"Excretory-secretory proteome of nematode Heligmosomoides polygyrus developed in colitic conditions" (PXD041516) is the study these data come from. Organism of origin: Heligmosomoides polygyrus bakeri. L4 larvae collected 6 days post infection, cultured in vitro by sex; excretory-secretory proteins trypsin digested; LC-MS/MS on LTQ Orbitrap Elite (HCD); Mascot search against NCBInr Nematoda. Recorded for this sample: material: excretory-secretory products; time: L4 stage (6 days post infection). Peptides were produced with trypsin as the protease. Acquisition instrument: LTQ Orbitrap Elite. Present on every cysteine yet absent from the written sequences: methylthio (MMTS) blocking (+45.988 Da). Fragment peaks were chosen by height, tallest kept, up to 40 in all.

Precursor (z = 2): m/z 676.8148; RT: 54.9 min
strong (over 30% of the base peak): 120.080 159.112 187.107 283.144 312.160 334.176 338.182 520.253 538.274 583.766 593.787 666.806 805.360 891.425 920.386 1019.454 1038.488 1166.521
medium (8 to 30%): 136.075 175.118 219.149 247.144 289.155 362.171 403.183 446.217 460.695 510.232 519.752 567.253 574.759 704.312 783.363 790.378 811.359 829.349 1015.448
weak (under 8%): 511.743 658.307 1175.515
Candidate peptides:
- SVFVDTHNDYR	99%
Theoretical neutral mass: 1351.6157 Da
Precursor error: -0.5 ppm
Bonds covered: 8 of 10
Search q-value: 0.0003
Species: Heligmosomoides polygyrus
Precursor neutral mass: 1351.615 Da
Order taken from the database: S1-V2, N8-D9
Peak identities: [(120.080, "imm(F)"), (136.075, "imm(Y)"), (159.112, "a2"), (175.118, "y1"), (187.107, "b2"), (219.149, "internal-VF-CO"), (247.144, "internal-VF"), (334.176, "b3"), (338.182, "y2"), (362.171, "internal-FVD"), (403.183, "y6^2+"), (460.695, "y7^2+"), (510.232, "y8^2+"), (567.253, "y4"), (574.759, "y9-H2O^2+"), (583.766, "y9^2+"), (704.312, "y5"), (805.360, "y6"), (920.386, "y7"), (1015.448, "b9"), (1019.454, "y8"), (1166.521, "y9")]